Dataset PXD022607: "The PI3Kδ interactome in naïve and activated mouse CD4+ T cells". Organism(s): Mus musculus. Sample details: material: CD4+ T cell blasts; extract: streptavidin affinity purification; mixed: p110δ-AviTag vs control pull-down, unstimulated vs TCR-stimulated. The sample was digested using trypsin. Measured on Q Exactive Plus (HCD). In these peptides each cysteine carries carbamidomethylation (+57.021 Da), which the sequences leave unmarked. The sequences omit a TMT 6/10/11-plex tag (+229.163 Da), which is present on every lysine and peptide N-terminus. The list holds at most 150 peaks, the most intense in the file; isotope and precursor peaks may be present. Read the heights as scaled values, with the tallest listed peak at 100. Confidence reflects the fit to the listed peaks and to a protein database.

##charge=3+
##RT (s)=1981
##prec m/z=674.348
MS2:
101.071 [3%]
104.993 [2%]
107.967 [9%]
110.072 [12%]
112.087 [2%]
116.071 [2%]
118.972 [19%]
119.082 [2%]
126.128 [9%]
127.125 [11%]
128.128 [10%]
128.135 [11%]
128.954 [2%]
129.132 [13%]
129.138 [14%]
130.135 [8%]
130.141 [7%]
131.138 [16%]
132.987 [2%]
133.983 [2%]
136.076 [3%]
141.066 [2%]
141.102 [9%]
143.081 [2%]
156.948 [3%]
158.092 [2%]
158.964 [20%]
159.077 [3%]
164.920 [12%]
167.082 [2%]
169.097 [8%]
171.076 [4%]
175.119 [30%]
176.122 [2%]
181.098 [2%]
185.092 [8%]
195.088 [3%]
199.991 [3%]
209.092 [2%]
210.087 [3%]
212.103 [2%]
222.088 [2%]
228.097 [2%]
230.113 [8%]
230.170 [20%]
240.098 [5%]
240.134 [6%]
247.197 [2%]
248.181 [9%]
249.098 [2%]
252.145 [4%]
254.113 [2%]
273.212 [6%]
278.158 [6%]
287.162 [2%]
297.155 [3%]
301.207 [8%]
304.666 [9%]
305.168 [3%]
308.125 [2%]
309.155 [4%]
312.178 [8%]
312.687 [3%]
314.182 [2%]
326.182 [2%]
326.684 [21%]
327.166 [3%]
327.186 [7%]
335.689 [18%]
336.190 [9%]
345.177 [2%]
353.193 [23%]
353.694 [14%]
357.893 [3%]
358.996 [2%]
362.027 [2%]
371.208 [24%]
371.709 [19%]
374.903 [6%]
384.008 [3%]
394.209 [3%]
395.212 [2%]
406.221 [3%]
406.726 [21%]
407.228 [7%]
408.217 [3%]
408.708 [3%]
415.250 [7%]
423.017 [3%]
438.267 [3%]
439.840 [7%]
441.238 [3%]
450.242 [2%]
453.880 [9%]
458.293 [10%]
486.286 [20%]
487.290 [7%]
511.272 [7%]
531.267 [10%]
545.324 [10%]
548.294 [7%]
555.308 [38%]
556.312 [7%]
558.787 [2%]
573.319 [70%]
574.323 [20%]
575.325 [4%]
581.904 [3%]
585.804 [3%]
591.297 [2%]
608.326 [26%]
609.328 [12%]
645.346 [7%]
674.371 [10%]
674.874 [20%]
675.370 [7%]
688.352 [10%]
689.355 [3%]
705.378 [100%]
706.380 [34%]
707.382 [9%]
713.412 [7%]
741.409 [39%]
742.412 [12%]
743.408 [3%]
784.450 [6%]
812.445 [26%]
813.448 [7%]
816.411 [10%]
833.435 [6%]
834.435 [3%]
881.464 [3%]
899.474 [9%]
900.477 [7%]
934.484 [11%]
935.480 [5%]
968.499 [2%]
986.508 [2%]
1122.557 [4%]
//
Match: AGGASPAASSTTQPPAQHR 0.99
PTMs: only the fixed ones
Calculated monoisotopic mass: 2020.0289 Da
Matched intensity: 70%
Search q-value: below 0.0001
Protein match: Interferon regulatory factor 2-binding protein 1 (Irf2bp1, Q8R3Y8)
Position in protein: 449-467
Fragment assignments:
101.071 → imm Q
110.072 → imm H
112.087 → imm R-NH3
126.128 → reporter ion
127.125 → reporter ion
128.128 → reporter ion
128.135 → reporter ion
129.132 → reporter ion
129.138 → reporter ion
130.135 → reporter ion
130.141 → reporter ion
131.138 → reporter ion
141.066 → int(AS-H2O)
141.102 → int(PA-CO)
143.081 → int(AA)
158.092 → y1-NH3
159.077 → int(AS)
167.082 → int(SP-H2O)
169.097 → int(PA)
175.119 → y1
176.122 → y1+i
185.092 → int(SP)
212.103 → int(TQ-H2O)
230.113 → int(TQ)
230.170 → intact tag
240.134 → int(PAA)
273.212 → a1
297.155 → int(PAQ)
301.207 → b1
304.666 → y5²⁺
305.168 → y5²⁺+i
309.155 → int(TQP-H2O)
312.178 → y2
327.166 → int(TQP)
353.193 → y6²⁺
353.694 → y6²⁺+i
394.209 → int(QPPA)
408.708 → y7-NH3²⁺
415.250 → b3
458.293 → a4
486.286 → b4
487.290 → b4+i
511.272 → y4
531.267 → int(PPAQH)
545.324 → a5
555.308 → b5-H2O
556.312 → b5-H2O+i
573.319 → b5
574.323 → b5+i
575.325 → b5+2i
591.297 → y5-NH3
608.326 → y5
609.328 → y5+i
688.352 → y6-NH3
689.355 → y6-NH3+i
705.378 → y6
706.380 → y6+i
707.382 → y6+2i
713.412 → a7
741.409 → b7
742.412 → b7+i
784.450 → a8
812.445 → b8
813.448 → b8+i
816.411 → y7-NH3
833.435 → y7
834.435 → y7+i
881.464 → b9-H2O
899.474 → b9
900.477 → b9+i
934.484 → y8
935.480 → y8+i
968.499 → b10-H2O
986.508 → b10
1122.557 → y10